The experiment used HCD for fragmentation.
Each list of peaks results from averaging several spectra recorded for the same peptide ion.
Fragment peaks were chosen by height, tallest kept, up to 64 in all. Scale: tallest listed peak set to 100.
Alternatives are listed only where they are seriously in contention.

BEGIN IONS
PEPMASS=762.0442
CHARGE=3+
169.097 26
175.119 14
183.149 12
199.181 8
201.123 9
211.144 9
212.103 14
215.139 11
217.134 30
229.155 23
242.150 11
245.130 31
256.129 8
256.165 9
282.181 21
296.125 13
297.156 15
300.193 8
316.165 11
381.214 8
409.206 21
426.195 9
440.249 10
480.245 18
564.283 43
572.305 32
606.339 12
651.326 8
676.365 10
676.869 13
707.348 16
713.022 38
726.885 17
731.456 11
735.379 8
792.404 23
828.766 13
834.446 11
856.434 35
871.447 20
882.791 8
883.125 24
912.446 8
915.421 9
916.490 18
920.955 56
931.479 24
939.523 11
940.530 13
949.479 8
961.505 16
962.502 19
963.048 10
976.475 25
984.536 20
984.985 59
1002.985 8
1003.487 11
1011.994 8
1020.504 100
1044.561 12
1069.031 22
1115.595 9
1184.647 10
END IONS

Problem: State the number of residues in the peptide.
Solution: The peptide is 19 residues long.

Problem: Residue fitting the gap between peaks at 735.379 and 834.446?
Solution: It works out to 99.067, which fits valine (V) (residue mass 99.068).

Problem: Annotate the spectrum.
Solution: 169.097 = internal PA; 175.119 = y1; 217.134 = a2; 245.130 = b2; 297.156 = internal PAQ; 316.165 = b3; 426.195 = internal PAQE; 606.339 = y5; 676.365 = y11^2; 676.869 = y11^2 isotope; 713.022 = y18^3; 726.885 = y12^2; 735.379 = y6; 792.404 = y13^2; 834.446 = y7; 856.434 = y14^2; 912.446 = y15-NH3^2; 920.955 = y15^2; 949.479 = y8; 976.475 = y16-NH3^2; 984.985 = y16^2; 1011.994 = y17-NH3^2; 1020.504 = y17^2; 1069.031 = y18^2

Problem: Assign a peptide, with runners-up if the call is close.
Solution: FPAQEQMTFVRDVEFQVGR
Estimated probability: 0.99